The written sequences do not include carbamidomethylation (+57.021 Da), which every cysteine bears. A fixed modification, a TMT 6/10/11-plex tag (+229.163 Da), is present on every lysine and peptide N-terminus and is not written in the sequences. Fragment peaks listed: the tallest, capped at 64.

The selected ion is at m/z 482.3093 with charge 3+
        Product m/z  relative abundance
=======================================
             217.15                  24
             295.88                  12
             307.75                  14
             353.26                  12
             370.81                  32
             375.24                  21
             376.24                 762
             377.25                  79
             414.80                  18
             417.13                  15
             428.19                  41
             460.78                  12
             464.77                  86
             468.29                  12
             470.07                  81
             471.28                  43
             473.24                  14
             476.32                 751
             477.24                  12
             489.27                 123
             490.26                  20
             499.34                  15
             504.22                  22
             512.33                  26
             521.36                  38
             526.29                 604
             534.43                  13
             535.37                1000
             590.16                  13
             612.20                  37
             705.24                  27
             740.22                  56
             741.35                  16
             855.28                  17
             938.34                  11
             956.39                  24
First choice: VLGLQDTIK, high, 99%
Explained intensity: 91% | Source protein: Paralemmin-1 (Palm, Q9Z0P4) | Species: Mus musculus | Measured neutral mass: 1443.906 Da
Assigned peaks:
370.81 b5^2
376.24 y1
377.25 y1 isotope
428.19 b6^2
464.77 y6-H2O^2
470.07 b7-H2O^2 or b7-NH3^2
476.32 prec-H2O^3
489.27 y2
490.26 y2 isotope
526.29 b8-H2O^2
535.37 b8^2
612.20 b4
705.24 y4
740.22 b5
741.35 b5 isotope
956.39 b7

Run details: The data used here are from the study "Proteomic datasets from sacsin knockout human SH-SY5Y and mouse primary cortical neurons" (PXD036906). Sample origin: Mus musculus. Digested with trypsin. The fragmentation method was CID. Expect fragment mass errors of up to 0.5 m/z.